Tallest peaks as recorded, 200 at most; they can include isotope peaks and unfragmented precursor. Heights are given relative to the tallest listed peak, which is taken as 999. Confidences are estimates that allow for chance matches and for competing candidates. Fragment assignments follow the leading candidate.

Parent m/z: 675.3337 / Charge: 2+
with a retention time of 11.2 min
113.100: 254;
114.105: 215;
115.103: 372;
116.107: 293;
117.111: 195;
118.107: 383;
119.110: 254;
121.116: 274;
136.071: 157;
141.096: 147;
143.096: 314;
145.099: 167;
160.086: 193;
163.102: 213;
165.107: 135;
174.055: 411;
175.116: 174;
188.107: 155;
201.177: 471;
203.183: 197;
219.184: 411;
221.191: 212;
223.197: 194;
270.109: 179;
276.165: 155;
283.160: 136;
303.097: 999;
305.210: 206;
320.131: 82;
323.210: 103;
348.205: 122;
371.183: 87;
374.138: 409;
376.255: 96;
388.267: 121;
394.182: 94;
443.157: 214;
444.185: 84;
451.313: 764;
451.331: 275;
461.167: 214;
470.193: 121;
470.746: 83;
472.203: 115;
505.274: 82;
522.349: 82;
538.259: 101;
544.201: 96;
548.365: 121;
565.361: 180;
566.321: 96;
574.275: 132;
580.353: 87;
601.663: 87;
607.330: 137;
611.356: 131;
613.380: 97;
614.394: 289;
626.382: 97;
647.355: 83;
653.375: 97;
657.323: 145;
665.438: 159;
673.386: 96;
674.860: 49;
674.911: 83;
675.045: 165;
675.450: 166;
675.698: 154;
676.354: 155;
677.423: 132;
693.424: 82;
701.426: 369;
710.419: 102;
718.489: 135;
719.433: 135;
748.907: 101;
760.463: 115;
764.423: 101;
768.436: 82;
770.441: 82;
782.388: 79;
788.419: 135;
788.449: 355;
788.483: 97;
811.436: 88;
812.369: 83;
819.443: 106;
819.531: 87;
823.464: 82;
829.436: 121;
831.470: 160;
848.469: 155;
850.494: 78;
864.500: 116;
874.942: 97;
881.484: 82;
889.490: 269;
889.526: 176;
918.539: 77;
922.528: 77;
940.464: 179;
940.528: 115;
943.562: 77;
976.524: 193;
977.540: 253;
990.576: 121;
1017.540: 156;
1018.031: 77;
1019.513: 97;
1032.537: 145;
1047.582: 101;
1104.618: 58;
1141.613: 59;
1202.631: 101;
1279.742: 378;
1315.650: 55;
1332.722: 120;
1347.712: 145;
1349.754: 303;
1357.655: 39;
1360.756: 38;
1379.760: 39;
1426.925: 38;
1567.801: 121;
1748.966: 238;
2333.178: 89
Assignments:
b2 303.097
y1 451.313
b1 174.055
b3 374.138
reporter ion 118.107
reporter ion 115.103
y3 701.426
y4 788.449
reporter ion 116.107
reporter ion 121.116
y5 889.490
reporter ion 119.110
reporter ion 114.105
b4-H2O 443.157
b4 461.167
intact tag 305.210
reporter ion 117.111
y6 976.524
y7 1047.582
b5-H2O 544.201
y4-H2O 770.441
Best match: (+42.01)-MEASTSSYK(+304.21) (0.99)
Modified residues: acetylation on the N-terminus and an iTRAQ 8-plex tag on K9; Formula: C50[13C]7H92N13[15N]O21S; Theoretical neutral mass: 1348.6487 Da; Precursor error: +3.0 ppm; Cleavages seen: 7 of 8; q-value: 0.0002

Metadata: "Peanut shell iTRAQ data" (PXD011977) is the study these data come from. organism=Arachis hypogaea. The digest was prepared with trypsin. Mass spectrometer: TripleTOF 5600.